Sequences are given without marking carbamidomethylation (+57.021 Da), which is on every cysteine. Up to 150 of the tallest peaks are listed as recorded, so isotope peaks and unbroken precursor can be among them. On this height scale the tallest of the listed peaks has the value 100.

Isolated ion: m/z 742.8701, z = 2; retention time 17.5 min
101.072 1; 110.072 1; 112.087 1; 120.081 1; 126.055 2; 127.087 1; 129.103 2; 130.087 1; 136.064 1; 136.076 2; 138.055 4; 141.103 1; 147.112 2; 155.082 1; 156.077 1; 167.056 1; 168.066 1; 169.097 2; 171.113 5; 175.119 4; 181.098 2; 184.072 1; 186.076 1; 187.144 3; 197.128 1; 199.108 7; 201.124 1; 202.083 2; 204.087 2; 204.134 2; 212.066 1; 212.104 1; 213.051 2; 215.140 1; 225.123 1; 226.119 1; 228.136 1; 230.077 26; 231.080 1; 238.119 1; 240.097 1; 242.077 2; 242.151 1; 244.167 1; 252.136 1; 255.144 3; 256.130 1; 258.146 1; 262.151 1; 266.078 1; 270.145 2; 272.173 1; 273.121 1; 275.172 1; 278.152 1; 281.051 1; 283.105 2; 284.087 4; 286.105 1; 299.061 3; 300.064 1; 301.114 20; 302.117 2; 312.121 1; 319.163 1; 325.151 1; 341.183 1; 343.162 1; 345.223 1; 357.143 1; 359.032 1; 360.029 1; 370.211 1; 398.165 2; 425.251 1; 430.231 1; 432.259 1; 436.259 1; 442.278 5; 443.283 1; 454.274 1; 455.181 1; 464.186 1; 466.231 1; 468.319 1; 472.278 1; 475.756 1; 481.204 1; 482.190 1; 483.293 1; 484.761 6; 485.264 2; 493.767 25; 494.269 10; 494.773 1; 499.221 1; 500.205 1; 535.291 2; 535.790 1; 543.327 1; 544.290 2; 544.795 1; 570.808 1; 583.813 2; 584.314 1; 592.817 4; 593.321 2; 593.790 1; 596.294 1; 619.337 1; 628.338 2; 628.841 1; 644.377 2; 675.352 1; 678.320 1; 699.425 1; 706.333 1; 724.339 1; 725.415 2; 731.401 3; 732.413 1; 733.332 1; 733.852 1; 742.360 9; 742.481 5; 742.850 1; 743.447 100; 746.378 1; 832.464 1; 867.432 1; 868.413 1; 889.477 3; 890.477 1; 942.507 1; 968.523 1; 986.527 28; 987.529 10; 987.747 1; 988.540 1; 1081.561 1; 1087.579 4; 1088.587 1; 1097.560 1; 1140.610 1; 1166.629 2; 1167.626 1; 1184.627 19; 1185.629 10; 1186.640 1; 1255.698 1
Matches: {"NDAPTPGTSTTPGLR": "very high, 99%"}
Mods: none
Formula: C61H101N19O24
Error: -0.7 ppm
Bonds covered: 12 of 14
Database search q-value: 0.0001
What each peak is:
imm. R-NH3: 112.087
int(PG-CO): 127.087
int(AP-CO): 141.103
int(PG): 155.082
int(AP): 169.097
int(GL): 171.113
y1+: 175.119
int(PT-H2O): 181.098
int(PT): 199.108
a2+: 202.083
b2-H2O+: 212.066
b2-NH3+: 213.051
b2+: 230.077
b2+ 13C: 231.080
int(TPG-H2O): 238.119
int(APT-H2O): 252.136
int(TPG): 256.130
int(APT): 270.145
a3+: 273.121
b3-H2O+: 283.105
b3-NH3+: 284.087
b3+: 301.114
b3+ 13C: 302.117
int(PGTS): 343.162
y3+: 345.223
b4+: 398.165
y4-NH3+: 425.251
y4+: 442.278
y4+ 13C: 443.283
b5-H2O+: 481.204
b5-NH3+: 482.190
y10-H2O++: 484.761
y10-H2O++ 13C: 485.264
y10++: 493.767
y10++ 13C: 494.269
y10++ 13C2: 494.773
b5+: 499.221
y11-H2O++: 535.291
y11-H2O++ 13C: 535.790
y5+: 543.327
y11++: 544.290
y11++ 13C: 544.795
y12-H2O++: 583.813
y12-H2O++ 13C: 584.314
y12++: 592.817
y12++ 13C: 593.321
y13-H2O++: 619.337
y13++: 628.338
y13++ 13C: 628.841
y6+: 644.377
y7+: 731.401
y8+: 832.464
y9+: 889.477
y9+ 13C: 890.477
y10-H2O+: 968.523
y10+: 986.527
y10+ 13C: 987.529
y10+ 13C2: 988.540
y11+: 1087.579
y11+ 13C: 1088.587
y12-H2O+: 1166.629
y12-H2O+ 13C: 1167.626
y12+: 1184.627
y12+ 13C: 1185.629
y12+ 13C2: 1186.640

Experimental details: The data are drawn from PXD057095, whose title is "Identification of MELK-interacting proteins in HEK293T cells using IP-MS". The sample analysed here came from Homo sapiens. Sample conditions: strain: HEK293T; material: cell lysate; extract: anti-FLAG immunoprecipitate, 3×FLAG peptide eluate; time: 48 h after transfection. enzyme=trypsin. Acquisition: HCD on Q Exactive HF.